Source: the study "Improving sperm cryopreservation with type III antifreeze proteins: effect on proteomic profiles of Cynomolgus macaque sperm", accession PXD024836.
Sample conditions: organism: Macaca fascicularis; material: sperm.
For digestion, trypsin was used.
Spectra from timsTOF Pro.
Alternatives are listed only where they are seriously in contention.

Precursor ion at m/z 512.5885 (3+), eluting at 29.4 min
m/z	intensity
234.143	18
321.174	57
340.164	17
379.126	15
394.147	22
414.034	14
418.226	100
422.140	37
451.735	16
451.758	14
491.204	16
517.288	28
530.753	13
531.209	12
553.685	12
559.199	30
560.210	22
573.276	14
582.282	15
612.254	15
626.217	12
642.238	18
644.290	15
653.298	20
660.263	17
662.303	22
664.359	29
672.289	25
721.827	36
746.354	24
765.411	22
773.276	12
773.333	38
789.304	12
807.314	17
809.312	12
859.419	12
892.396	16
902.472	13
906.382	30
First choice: VLC[+57.0215]NFHTFVPSSK [99%]
Modified residues: carbamidomethylation on C3 | Molecular formula: C70H106N18O19S | Theoretical neutral mass: 1534.7602 Da | Precursor mass error: -10.8 ppm | Cleavages seen: 9 of 12 | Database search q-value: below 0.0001 | Observed mass: 1534.744 Da | Order taken from the database: V1-L2, N4-F5, S12-K13
Annotation:
234.143	18	y2
321.174	57	y3
340.164	17	none
379.126	15	none
394.147	22	none
414.034	14	none
418.226	100	y4
422.140	37	none
451.735	16	y8^2+
451.758	14	none
491.204	16	none
517.288	28	y5
530.753	13	none
531.209	12	none
553.685	12	none
559.199	30	int. C[+57.0215]NFH
560.210	22	none
573.276	14	y10-H2O^2+
582.282	15	y10^2+
612.254	15	none
626.217	12	none
642.238	18	none
644.290	15	none
653.298	20	y11-H2O^2+
660.263	17	none
662.303	22	y11^2+
664.359	29	y6
672.289	25	none
721.827	36	none
746.354	24	none
765.411	22	y7
773.276	12	none
773.333	38	none
789.304	12	none
807.314	17	none
809.312	12	none
859.419	12	none
892.396	16	none
902.472	13	y8
906.382	30	none